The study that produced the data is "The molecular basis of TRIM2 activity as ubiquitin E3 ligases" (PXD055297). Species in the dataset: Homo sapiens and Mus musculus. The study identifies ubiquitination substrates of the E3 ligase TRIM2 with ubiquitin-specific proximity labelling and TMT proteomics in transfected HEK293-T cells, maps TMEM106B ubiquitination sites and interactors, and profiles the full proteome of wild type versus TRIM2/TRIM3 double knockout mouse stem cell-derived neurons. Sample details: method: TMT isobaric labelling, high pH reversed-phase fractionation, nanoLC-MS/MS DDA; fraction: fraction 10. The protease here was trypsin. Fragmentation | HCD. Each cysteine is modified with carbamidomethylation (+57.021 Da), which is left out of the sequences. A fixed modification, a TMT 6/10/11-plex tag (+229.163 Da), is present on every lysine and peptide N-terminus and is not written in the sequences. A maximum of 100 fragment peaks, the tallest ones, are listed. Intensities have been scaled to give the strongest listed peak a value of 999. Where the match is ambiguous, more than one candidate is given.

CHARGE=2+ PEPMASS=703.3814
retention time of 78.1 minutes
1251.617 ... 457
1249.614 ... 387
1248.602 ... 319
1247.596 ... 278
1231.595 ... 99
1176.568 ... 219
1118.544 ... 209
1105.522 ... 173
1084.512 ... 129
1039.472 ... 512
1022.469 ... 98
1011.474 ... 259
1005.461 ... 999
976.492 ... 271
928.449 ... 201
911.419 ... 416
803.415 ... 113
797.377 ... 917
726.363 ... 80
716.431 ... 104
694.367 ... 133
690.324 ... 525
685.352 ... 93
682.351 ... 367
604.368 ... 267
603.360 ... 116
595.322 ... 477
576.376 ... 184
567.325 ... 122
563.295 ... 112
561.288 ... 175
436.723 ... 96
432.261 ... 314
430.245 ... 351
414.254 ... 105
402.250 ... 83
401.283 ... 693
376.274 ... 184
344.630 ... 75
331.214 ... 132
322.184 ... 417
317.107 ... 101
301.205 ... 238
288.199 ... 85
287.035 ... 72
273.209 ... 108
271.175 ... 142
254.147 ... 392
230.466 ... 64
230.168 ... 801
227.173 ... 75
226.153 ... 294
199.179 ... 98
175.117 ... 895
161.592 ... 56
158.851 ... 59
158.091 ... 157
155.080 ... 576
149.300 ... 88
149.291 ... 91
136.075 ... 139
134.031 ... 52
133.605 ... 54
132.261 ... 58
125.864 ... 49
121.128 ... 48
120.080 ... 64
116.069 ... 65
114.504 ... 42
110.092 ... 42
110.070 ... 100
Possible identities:
1. AEMELSDLIR - confident, 99%
Formula: C57[13C]4H105N14[15N]O20S | Theoretical neutral mass: 1404.7486 Da | Error: -0.2 ppm | Matched intensity: 37% | Cleavages seen: 8 of 9 | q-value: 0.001 | Measured neutral mass: 1404.748 Da
Interpreted peaks:
* 1005.461 = b7
* 175.117 = y1
* 230.168 = whole tag
* 401.283 = y3
* 690.324 = b4
* 430.245 = b2
* 976.492 = y8
* 301.205 = b1
* 1118.544 = b8
* 561.288 = b3
* 158.091 = y1-NH3
* 271.175 = y2-NH3
* 694.367 = parent-H2O^2
* 803.415 = b5
* 273.209 = a1
* 716.431 = y6
* 288.199 = y2
* 402.250 = a2